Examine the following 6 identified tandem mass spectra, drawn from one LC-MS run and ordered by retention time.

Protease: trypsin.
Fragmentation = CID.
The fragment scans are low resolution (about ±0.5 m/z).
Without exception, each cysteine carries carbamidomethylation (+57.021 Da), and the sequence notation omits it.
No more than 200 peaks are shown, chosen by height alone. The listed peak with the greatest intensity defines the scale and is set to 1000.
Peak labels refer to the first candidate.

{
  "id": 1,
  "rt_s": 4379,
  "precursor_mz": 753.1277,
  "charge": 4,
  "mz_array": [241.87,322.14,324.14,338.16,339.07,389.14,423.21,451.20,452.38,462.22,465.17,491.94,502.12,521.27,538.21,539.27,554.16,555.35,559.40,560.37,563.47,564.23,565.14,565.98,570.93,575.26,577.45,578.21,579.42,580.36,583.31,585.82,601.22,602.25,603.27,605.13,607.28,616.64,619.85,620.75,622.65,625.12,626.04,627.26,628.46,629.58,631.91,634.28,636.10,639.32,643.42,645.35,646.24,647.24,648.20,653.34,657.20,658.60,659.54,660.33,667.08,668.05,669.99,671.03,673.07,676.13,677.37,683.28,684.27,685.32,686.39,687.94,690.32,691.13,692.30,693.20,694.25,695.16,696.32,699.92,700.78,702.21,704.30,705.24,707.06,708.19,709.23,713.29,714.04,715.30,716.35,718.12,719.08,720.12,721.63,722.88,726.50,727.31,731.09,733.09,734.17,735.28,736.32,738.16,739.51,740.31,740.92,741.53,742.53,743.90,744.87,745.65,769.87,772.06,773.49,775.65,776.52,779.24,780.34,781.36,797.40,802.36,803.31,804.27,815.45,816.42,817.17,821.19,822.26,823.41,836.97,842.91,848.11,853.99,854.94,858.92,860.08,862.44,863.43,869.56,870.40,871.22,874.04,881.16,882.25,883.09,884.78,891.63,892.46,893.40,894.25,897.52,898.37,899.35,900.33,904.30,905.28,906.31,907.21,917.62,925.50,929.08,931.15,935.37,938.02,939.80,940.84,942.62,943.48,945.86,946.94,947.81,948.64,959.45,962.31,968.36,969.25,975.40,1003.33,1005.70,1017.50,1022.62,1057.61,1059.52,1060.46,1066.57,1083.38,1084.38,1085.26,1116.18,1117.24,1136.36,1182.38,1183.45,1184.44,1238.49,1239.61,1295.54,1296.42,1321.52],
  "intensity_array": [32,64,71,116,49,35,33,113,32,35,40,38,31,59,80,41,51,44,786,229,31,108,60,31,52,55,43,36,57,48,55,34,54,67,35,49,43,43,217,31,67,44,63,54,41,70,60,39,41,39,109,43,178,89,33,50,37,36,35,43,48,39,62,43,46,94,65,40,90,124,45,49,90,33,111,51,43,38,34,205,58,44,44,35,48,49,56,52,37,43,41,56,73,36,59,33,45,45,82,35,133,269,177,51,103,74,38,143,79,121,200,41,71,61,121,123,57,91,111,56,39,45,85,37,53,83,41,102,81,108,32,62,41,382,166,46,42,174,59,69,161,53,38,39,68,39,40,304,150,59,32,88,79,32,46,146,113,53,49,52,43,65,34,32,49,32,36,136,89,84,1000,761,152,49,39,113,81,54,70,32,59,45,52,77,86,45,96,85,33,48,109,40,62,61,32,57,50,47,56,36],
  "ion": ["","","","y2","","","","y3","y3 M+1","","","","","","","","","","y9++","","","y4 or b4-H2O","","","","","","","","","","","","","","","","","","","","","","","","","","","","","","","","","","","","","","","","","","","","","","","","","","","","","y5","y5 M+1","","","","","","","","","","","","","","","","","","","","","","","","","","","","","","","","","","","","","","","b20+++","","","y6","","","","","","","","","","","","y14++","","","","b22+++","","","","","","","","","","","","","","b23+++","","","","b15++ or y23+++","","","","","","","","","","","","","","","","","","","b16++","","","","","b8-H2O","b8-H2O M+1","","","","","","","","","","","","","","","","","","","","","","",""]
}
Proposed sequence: YRDFYIAGESYAGHYVPQLSQLIYR [99%]
Modifications: none
Elemental formula: C141H201N35O39
Precursor mass error: -0.1 ppm
Bonds covered: 6 of 24
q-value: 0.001

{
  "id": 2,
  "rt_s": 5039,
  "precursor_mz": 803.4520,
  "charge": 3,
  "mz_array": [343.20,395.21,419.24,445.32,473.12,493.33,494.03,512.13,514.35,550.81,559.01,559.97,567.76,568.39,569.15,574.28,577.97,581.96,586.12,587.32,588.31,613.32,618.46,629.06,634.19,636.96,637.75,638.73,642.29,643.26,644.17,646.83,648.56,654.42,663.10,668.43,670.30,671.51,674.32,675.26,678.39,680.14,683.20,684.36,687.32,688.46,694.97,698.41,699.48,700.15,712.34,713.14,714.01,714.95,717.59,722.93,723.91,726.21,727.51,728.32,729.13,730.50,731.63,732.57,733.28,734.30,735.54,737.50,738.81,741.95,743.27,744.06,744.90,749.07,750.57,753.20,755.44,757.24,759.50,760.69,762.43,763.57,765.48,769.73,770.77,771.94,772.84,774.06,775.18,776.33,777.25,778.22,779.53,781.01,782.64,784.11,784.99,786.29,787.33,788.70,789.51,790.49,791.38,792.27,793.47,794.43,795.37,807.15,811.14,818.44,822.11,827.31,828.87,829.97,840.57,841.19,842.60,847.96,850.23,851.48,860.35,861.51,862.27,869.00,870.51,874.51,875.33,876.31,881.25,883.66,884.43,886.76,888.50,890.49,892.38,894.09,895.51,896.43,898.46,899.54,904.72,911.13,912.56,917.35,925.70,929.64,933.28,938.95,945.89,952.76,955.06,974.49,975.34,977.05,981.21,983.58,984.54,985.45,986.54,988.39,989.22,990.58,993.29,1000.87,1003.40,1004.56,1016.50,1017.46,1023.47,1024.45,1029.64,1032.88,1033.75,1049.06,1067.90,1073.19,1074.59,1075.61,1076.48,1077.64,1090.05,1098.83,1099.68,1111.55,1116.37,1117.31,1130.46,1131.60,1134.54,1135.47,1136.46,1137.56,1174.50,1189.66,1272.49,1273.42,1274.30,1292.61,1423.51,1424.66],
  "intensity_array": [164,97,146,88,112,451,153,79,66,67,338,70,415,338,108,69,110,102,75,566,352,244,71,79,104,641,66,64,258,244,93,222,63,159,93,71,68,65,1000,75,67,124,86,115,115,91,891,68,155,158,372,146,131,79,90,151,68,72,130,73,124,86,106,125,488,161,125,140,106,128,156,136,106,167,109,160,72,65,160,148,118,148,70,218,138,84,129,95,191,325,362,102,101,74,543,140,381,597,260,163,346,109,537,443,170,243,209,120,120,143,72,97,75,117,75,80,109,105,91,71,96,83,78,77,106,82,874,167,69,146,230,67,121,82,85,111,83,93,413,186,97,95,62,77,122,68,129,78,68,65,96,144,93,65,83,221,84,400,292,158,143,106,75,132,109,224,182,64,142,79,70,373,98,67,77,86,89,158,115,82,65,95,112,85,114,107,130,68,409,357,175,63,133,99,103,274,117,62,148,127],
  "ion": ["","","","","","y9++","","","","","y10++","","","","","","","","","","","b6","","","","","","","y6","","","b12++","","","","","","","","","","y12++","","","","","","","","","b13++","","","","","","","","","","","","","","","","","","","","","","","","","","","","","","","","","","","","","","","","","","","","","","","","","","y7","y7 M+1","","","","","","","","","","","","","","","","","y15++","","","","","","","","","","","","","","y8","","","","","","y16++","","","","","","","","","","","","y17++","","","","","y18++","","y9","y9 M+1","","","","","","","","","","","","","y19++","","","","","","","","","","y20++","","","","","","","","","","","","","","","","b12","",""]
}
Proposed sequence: LVMVGLPDKPLEMPVFPLVTGR [99%]
Modifications: none
Elemental formula: C112H186N26O28S2
Precursor mass error: -1.2 ppm
Bonds covered: 12 of 21
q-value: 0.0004

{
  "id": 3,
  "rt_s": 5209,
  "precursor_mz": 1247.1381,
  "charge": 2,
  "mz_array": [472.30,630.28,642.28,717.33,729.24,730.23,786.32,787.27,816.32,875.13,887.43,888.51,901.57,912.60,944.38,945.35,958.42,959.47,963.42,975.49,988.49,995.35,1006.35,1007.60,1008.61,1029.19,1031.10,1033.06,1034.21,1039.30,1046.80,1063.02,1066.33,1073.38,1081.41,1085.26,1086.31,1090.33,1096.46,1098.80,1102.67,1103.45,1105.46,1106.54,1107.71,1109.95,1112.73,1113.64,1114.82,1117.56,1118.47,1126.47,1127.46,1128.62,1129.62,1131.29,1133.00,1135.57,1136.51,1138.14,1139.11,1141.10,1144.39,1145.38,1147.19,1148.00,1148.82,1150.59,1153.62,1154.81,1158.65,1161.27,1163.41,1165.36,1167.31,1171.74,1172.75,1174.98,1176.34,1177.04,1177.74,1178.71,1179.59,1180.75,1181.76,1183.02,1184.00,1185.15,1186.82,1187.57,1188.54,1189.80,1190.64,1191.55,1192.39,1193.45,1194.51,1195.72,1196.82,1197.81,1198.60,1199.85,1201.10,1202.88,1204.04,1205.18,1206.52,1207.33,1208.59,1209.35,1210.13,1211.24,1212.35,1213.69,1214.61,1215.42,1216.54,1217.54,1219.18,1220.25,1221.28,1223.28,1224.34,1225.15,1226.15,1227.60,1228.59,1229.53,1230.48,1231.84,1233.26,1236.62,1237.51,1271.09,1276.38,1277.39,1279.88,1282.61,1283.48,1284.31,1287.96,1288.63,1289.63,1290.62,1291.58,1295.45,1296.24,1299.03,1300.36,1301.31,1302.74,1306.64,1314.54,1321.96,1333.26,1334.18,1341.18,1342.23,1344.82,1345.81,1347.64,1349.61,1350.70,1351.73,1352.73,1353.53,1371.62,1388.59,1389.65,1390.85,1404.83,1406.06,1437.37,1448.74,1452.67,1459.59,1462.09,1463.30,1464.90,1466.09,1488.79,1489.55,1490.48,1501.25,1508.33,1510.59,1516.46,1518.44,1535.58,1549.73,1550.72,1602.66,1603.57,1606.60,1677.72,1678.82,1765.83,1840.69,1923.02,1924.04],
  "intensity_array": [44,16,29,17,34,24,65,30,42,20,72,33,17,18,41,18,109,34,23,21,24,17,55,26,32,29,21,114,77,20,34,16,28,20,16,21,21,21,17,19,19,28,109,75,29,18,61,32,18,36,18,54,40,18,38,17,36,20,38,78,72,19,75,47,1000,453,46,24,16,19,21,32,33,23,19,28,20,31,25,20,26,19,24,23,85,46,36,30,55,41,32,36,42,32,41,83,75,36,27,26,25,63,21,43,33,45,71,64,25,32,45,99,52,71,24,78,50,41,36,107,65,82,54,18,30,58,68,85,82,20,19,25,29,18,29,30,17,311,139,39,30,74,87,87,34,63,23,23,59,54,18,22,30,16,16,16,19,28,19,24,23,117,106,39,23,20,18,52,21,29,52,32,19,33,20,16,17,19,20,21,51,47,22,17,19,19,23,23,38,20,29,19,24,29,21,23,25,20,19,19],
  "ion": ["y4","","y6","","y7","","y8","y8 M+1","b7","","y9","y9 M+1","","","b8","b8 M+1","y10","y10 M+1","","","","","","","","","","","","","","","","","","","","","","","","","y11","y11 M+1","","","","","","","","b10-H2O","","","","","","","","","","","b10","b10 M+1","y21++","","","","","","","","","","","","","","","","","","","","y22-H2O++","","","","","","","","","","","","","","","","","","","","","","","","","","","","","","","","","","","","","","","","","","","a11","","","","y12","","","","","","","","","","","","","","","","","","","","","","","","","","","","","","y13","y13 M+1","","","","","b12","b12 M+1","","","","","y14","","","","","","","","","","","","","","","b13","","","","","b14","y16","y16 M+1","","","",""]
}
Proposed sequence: ISPPEEYQTVLMFATGSGISPIR [99%]
Modifications: none
Elemental formula: C112H177N27O35S
Precursor mass error: -0.2 ppm
Bonds covered: 13 of 22
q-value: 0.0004

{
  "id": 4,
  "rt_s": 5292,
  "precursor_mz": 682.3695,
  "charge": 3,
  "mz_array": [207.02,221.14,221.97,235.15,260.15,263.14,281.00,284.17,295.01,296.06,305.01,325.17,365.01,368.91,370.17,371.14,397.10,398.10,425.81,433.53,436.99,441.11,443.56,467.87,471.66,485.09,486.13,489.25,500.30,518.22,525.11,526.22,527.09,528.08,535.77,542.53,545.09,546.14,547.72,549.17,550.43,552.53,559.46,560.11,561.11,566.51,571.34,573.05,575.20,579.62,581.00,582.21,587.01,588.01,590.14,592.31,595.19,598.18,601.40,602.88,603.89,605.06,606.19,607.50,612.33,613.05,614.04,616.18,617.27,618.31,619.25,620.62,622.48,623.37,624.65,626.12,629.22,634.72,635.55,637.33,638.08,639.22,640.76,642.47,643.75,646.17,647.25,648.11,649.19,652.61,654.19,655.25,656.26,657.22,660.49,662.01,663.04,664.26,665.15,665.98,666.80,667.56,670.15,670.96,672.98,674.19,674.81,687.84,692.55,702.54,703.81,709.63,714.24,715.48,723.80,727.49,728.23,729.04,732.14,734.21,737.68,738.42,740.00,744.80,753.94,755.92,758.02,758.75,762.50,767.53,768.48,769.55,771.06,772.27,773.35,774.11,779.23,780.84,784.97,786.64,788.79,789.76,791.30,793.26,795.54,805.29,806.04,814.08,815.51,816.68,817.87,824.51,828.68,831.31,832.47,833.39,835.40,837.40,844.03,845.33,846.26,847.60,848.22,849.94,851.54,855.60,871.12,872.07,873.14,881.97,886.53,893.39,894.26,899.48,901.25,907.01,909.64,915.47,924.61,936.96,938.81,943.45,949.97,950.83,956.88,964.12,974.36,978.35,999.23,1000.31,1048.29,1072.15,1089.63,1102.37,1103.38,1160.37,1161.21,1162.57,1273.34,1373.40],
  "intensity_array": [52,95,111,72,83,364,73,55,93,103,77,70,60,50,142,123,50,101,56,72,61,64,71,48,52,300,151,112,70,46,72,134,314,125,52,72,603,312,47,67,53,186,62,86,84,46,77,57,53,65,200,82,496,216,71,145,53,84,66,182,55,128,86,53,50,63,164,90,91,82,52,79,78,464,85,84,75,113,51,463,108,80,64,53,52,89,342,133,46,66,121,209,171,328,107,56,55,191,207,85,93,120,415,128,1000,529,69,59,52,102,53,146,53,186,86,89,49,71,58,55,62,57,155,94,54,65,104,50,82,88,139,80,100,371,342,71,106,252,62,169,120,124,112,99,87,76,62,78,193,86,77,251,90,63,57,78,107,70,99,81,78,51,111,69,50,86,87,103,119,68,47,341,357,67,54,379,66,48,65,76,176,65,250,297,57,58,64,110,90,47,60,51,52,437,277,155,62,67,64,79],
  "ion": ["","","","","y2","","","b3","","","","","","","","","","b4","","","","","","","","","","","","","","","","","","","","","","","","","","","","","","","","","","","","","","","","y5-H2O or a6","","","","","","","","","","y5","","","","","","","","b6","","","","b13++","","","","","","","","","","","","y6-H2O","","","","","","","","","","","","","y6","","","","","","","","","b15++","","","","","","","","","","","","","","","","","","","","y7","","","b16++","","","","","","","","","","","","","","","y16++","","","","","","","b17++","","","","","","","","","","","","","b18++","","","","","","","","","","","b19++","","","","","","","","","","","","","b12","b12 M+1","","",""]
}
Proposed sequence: AVLNPMAAMFGGIVGQEVLK [99%]
Modifications: none
Elemental formula: C92H153N23O25S2
Precursor mass error: +0.8 ppm
Bonds covered: 11 of 19
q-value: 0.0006

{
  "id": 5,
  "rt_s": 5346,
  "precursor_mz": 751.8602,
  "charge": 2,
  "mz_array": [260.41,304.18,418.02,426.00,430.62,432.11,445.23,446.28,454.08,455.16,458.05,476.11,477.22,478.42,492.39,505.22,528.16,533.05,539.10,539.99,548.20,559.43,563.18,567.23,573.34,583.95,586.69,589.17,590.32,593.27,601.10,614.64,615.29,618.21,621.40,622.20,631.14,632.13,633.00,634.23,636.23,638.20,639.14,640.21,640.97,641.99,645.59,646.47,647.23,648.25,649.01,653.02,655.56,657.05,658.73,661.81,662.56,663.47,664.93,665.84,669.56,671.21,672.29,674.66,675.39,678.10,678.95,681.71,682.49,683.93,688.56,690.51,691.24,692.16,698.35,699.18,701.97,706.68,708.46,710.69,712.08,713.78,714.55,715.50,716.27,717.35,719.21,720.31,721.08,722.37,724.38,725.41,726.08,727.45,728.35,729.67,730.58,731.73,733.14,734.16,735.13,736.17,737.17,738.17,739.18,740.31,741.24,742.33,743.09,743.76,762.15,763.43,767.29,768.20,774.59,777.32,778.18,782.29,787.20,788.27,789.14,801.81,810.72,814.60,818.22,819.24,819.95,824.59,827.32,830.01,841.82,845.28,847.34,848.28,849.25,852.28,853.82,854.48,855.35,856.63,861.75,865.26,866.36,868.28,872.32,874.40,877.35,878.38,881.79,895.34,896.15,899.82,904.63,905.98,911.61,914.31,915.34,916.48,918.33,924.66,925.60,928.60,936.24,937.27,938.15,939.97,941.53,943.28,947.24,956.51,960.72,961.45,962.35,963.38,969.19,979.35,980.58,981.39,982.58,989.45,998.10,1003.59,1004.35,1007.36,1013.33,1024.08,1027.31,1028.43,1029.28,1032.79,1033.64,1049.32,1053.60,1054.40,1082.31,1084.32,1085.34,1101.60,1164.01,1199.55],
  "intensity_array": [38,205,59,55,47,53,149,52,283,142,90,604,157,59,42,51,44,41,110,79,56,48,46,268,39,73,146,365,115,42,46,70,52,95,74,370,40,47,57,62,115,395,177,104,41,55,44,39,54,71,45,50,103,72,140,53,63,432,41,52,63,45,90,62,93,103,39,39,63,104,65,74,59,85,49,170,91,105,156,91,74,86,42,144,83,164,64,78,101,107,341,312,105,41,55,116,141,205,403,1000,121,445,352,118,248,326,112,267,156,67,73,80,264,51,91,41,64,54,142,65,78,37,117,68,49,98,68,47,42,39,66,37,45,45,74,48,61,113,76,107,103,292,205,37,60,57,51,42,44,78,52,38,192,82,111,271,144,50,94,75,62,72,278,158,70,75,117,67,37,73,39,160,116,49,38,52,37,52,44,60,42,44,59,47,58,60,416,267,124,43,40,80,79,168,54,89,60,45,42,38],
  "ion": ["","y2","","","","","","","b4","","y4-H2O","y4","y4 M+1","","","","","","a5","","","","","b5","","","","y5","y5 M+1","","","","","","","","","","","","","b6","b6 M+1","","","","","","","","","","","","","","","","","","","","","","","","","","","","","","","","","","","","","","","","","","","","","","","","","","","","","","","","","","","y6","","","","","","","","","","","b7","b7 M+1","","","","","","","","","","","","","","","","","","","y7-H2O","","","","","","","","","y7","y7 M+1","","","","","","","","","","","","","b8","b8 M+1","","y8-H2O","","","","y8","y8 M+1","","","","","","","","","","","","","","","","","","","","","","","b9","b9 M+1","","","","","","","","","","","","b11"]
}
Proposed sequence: [-17.0265]-QLNDLAEFLGDER [99%]
Modifications: cyclisation to pyroglutamate on the N-terminus
Elemental formula: C65H99N17O24
Precursor mass error: +0.6 ppm
Bonds covered: 7 of 12
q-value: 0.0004

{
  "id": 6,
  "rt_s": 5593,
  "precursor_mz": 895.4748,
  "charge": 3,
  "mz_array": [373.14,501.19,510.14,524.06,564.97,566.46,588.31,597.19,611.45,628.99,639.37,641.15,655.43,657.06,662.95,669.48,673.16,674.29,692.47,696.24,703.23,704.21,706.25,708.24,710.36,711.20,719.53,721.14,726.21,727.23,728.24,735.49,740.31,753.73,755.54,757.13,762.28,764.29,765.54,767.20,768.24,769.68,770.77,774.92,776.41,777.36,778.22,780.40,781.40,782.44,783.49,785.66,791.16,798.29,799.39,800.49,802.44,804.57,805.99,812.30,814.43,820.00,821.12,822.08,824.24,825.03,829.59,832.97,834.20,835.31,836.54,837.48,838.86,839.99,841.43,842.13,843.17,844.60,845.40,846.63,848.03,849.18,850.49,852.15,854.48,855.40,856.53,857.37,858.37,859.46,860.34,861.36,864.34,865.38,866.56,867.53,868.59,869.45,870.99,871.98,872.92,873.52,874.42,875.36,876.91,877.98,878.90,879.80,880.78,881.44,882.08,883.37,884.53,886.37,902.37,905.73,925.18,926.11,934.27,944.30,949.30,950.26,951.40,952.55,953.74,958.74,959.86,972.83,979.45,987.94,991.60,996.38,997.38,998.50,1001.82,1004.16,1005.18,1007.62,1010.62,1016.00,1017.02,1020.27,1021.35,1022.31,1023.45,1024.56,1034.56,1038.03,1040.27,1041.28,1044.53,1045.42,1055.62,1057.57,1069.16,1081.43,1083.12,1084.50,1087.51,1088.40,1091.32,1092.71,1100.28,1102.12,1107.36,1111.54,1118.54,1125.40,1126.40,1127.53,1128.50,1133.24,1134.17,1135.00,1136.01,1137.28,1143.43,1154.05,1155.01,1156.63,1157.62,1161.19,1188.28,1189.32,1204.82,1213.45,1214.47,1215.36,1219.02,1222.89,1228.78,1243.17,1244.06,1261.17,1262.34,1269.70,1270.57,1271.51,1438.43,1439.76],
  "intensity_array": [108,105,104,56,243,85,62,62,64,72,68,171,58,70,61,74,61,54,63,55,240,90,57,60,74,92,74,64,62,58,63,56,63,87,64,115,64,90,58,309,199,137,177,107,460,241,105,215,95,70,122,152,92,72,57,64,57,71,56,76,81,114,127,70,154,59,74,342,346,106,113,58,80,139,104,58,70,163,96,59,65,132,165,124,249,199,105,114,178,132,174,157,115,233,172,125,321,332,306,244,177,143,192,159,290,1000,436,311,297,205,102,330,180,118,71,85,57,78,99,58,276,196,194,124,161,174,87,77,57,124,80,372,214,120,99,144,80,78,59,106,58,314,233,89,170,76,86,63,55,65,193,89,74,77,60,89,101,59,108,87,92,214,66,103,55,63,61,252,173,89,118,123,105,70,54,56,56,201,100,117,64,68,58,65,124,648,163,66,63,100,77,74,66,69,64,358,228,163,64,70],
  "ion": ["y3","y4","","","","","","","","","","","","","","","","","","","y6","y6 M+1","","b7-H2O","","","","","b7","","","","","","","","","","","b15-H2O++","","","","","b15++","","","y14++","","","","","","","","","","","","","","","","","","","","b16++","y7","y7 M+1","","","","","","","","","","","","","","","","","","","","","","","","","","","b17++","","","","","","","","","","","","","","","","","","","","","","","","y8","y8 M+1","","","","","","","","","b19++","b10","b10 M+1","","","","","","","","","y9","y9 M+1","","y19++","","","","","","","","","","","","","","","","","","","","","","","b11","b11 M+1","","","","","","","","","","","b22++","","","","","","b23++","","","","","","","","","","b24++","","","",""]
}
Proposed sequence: ILAIIDSGNVEPSELIADMDSQILK [99%]
Modifications: none
Elemental formula: C117H198N28O41S
Precursor mass error: +1.3 ppm
Bonds covered: 13 of 24
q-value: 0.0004